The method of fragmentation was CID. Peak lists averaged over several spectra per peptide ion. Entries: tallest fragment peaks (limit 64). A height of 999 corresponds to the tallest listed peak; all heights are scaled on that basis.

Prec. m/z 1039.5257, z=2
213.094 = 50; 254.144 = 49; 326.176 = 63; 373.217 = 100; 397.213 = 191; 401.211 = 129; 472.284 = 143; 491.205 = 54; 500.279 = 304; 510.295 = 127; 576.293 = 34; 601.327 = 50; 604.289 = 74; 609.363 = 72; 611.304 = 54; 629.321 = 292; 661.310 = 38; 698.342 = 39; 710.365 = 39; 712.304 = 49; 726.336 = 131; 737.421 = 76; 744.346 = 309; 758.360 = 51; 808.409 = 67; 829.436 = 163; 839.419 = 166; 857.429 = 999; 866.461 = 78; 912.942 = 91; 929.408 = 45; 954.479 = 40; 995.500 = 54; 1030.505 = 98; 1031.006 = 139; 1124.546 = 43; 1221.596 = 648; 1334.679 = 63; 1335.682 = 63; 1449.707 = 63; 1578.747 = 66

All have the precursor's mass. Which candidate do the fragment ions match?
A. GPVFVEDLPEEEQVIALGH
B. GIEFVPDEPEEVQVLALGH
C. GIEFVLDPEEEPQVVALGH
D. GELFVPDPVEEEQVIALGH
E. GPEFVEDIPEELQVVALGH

Select A (GPVFVEDLPEEEQVIALGH).

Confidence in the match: 0.99
Ions assigned: b8 857.429, y11 1221.596, b7 744.346, b5 500.279, b6 629.321, y4 397.213, y15^2 839.419, a8 829.436, a5 472.284, prec-NH3^2 1031.006, b7-H2O 726.336, b4 401.211, y5 510.295, a4 373.217, prec-H2O^2 1030.505, y16^2 912.942, y8 866.461, y7 737.421, y6 609.363, y14 1578.747, y13 1449.707, y12 iso1 1335.682, y3 326.176, y12 1334.679, y11^2 611.304, y9 995.500, internal FVED 491.205, y2 213.094, a6 601.327, b3 254.144, internal PEEEQV 712.304, y10 1124.546, b9 954.479